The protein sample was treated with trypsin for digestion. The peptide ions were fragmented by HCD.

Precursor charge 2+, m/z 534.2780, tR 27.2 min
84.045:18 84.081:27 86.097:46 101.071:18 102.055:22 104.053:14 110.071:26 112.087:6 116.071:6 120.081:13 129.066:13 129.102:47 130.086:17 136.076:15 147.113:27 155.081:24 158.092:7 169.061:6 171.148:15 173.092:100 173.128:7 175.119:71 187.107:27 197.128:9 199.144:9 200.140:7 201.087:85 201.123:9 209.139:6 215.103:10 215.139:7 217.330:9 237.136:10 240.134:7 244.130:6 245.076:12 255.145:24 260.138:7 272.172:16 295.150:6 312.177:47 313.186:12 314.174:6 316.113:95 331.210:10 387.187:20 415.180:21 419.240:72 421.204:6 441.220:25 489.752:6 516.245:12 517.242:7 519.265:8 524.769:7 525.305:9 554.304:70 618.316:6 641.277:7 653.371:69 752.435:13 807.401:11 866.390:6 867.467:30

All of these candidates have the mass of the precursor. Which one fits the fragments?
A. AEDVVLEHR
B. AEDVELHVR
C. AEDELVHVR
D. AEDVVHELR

A
The b and y ion matches total 10 for A, 7 for B, 5 for C and 8 for D.

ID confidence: 99%
Interpreted peaks: {"E-H2O immonium": 84.045, "L/I immonium": 86.097, "E immonium": 102.055, "H immonium": 110.071, "R-NH3 immonium": 112.087, "y1-NH3": 158.092, "internal VV-CO": 171.148, "a2": 173.092, "y1": 175.119, "internal DV-CO": 187.107, "internal VV": 199.144, "b2": 201.087, "internal DV": 215.103, "internal ED": 245.076, "y2-NH3": 295.150, "y2": 312.177, "b3": 316.113, "a4": 387.187, "b4": 415.180, "y3": 441.220, "y8-H2O(2+)": 489.752, "y4": 554.304, "y5": 653.371, "y6": 752.435, "y7": 867.467}